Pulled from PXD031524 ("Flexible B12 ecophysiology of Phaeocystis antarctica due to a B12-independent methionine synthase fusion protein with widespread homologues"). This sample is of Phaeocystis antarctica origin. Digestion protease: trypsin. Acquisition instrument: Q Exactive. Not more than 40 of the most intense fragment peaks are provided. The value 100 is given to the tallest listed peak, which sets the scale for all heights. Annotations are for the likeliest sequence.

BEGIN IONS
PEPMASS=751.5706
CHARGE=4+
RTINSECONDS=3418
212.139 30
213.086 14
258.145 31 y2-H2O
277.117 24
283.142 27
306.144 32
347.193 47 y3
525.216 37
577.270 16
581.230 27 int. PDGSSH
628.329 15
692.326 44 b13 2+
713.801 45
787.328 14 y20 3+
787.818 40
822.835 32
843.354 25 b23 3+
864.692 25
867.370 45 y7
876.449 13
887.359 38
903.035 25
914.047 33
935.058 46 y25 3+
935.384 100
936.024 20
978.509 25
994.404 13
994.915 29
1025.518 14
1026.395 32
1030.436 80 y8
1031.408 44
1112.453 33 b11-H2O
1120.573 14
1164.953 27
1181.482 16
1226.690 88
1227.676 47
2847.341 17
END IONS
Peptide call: SLPDGSSHYEGRPGADM[Oxidation]AEYDFEEAEK
Reliability: strong
Modified residues: oxidation on M17
Formula: C127H183N33O50S
Precursor error: +0.7 ppm
Intensity explained: 30%
Bonds covered: 7 of 26